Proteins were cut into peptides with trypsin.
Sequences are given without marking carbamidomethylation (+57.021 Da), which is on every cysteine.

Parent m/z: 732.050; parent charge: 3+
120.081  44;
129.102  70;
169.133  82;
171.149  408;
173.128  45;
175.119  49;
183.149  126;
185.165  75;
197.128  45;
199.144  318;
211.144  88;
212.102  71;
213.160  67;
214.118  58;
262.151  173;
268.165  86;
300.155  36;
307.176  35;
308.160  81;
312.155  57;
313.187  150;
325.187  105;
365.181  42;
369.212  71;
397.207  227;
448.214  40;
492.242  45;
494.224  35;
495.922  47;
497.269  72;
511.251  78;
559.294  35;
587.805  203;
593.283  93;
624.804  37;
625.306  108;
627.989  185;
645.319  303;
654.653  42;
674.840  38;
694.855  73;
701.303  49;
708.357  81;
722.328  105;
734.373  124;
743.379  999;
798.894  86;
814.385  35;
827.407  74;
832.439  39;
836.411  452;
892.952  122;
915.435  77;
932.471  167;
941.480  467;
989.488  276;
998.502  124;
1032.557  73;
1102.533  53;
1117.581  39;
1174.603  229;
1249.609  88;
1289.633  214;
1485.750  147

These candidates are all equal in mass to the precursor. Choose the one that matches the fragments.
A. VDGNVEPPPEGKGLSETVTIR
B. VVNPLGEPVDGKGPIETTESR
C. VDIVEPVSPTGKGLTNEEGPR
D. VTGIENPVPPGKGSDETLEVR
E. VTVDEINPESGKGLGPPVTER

B, which is VVNPLGEPVDGKGPIETTESR. Number of matched b and y ions: 1 for A, 22 for B, 2 for C, 1 for D and 1 for E.

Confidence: 99%
Annotated peaks:
175.12	y1
262.15	y2
492.24	y4
593.28	y5
722.33	y6
932.47	y8
989.49	y9
1117.58	y10
559.29	y10++
1174.60	y11
587.81	y11++
1289.63	y12
645.32	y12++
694.86	y13++
1485.75	y14
743.38	y14++
836.41	y16++
892.95	y17++
941.48	y18++
627.99	y18+++
998.50	y19++
199.14	b2
313.19	b3
915.44	y8-NH3
734.37	y14-H2O++
798.89	y15-H2O++
827.41	y16-H2O++
171.15	a2
169.13	internal-PV-CO
183.15	internal-PL-CO
197.13	internal-PV
211.14	internal-PL
212.10	internal-NP
214.12	internal-VN
268.17	internal-PLG
300.16	internal-LGE
312.16	internal-PVD
325.19	internal-NPL
397.21	internal-PLGE
497.27	internal-PVDGK